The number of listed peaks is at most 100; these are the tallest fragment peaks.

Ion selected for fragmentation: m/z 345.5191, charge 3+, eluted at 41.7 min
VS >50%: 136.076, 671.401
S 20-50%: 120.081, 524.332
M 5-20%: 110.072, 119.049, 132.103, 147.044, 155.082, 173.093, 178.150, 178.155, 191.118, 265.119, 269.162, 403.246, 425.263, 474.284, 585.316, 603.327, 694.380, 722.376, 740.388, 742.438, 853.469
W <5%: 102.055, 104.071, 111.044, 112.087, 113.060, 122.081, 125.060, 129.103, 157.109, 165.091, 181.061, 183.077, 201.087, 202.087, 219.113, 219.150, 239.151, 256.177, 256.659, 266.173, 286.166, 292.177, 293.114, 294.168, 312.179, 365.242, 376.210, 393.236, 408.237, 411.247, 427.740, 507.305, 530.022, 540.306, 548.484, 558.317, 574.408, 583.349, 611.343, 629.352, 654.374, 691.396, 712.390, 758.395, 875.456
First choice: YEAFVRHI
Confidence: 0.99
Mods: none
Chemical formula: C49H71N13O12
Theoretical neutral mass: 1033.5345 Da
Share of listed intensity explained: 72%
Bond coverage: 6 of 7
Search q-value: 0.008
Protein: Myosin light polypeptide 6 (MYL6, P60660)
Location: 141-148
Taxon: Homo sapiens
Ions assigned: 102.055 (immonium E); 110.072 (immonium H); 112.087 (immonium R-NH3); 120.081 (immonium F); 132.103 (y1); 136.076 (immonium Y); 173.093 (internal-EA-CO); 183.077 (internal-EA-H2O); 191.118 (internal-AF-CO); 201.087 (internal-EA); 219.113 (internal-AF); 256.177 (internal-VR); 265.119 (a2); 266.173 (internal-RH-CO); 269.162 (y2); 293.114 (b2); 294.168 (internal-RH); 393.236 (internal-VRH); 403.246 (internal-FVR); 408.237 (y3-NH3); 425.263 (y3); 474.284 (internal-AFVR); 507.305 (y4-NH3); 524.332 (y4); 540.306 (internal-FVRH); 654.374 (y5-NH3); 671.401 (y5); 742.438 (y6); 853.469 (y7-H2O)

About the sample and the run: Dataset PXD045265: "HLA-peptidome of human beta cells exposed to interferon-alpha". The origin of the sample is Homo sapiens. The sample: strain: ECN90 beta-cell line; material: pancreatic beta cells; treatment: interferon-alpha; fraction: even HPLC fractions pool. Protease digestion: not performed. Analysis was carried out on Q Exactive HF.